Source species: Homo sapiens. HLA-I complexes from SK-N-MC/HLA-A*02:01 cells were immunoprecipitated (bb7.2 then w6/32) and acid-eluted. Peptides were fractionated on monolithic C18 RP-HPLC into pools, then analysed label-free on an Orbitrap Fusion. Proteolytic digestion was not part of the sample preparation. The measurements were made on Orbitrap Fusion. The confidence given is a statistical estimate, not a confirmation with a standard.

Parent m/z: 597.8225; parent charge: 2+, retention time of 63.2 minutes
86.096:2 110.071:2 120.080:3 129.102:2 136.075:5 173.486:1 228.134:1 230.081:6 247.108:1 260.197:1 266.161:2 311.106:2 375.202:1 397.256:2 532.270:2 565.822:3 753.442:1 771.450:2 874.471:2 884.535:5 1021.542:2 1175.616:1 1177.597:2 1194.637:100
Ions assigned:
* 86.10 = imm. L/I
* 110.07 = imm. H
* 120.08 = imm. F
* 136.08 = imm. Y
* 247.11 = b2-CH4SO
* 260.20 = y2
* 311.11 = b2
* 397.26 = y3
* 532.27 = b8++
* 565.82 = p-CH4SO++
* 771.45 = y6
* 884.54 = y7
* 1194.64 = p
Proposed sequence: YM(+15.99)INFIHKL (99%)
Mods: oxidation on M2
Formula: C57H87N13O13S
Mass error: +3.1 ppm
Intensity explained: 86%